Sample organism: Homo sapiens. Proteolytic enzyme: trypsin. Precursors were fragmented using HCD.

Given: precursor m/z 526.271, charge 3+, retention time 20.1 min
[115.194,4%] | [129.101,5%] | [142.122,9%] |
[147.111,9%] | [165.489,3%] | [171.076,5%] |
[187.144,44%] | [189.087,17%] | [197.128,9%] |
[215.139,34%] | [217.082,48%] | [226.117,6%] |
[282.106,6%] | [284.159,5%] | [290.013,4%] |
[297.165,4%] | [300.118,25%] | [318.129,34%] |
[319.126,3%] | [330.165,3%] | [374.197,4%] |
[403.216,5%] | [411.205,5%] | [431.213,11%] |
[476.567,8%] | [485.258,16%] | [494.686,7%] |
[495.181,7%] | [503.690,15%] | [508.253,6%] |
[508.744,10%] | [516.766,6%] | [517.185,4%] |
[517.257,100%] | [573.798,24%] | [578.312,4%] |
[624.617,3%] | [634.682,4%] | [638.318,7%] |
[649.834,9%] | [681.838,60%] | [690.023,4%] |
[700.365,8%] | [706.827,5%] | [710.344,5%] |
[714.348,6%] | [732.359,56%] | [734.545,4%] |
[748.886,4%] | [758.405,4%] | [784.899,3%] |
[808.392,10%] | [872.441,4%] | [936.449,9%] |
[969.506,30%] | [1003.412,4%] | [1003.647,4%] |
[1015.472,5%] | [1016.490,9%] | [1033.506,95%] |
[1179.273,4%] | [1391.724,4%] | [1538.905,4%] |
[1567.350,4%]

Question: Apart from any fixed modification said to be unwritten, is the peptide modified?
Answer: Yes, oxidation on M11.

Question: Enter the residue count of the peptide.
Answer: Residue count: 13.

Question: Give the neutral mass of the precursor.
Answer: That works out to 1575.791 Da: (m/z − 1.00728) × 3.

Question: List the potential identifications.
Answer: ITSEIPQTERM[Oxidation]QK - 99%

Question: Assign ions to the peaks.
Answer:
mz,ion
129.101,y1-H2O
147.111,y1
171.076,int. TS-H2O
187.144,a2
189.087,int. TS
197.128,b2-H2O
215.139,b2
217.082,int. SE
226.117,int. PQ
284.159,b3-H2O
300.118,int. TSE-H2O
318.129,int. TSE
330.165,int. SEI
403.216,a4
431.213,b4
485.258,y8-CH4SO^2
508.253,y8-H2O^2
508.744,y8-NH3^2
517.257,y8^2
573.798,y9^2
578.312,y4
638.318,y10^2
649.834,y11-CH4SO^2
681.838,y11^2
700.365,y12-CH4SO^2
732.359,y12^2
808.392,y6
936.449,y7
969.506,y8-CH4SO
1016.490,y8-NH3
1033.506,y8

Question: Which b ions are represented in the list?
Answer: b2 and b4.